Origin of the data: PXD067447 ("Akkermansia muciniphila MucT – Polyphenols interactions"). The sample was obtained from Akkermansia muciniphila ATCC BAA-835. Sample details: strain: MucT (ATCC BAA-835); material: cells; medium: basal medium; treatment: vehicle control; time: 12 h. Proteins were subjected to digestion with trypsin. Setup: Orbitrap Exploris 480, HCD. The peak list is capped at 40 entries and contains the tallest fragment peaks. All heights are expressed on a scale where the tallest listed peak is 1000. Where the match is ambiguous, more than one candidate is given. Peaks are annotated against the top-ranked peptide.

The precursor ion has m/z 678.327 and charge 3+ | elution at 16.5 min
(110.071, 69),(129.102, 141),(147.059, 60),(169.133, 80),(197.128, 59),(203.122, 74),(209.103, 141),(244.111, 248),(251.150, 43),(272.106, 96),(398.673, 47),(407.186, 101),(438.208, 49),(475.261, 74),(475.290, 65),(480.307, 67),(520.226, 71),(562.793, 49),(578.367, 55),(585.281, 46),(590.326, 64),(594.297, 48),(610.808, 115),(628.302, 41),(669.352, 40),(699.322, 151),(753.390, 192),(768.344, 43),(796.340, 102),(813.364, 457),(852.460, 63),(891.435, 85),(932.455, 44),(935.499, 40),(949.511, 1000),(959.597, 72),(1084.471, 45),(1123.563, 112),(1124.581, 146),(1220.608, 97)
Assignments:
m/z 110.071: immonium H
m/z 169.133: int. PV-CO
m/z 197.128: int. PV
m/z 209.103: b2
m/z 244.111: int. PC[+71.0371]-CO
m/z 272.106: int. PC[+71.0371]
m/z 398.673: b8-NH3++
m/z 407.186: b8++
m/z 438.208: b5
m/z 475.261: y8++
m/z 585.281: b6
m/z 590.326: y5
m/z 610.808: y10++
m/z 699.322: b7
m/z 753.390: y6
m/z 796.340: b8-NH3
m/z 813.364: b8
m/z 852.460: y7
m/z 949.511: y8
m/z 1084.471: b10
m/z 1123.563: y9
m/z 1220.608: y10
Putative peptide: AHGATFNNPC[+71.0371]PVYDAKTR [probable, 90%]
Modifications: propionamide on C10
Molecular formula: C88H133N27O27S
Monoisotopic mass: 2031.9585 Da
Explained intensity: 74%
Bond coverage: 10 of 17
Source protein: exo-alpha-sialidase (Amuc_0625, B2UPI5)
Neutral mass: 2031.959 Da
Residues the ladder does not order: A1-H2, G3-T5, D14-R18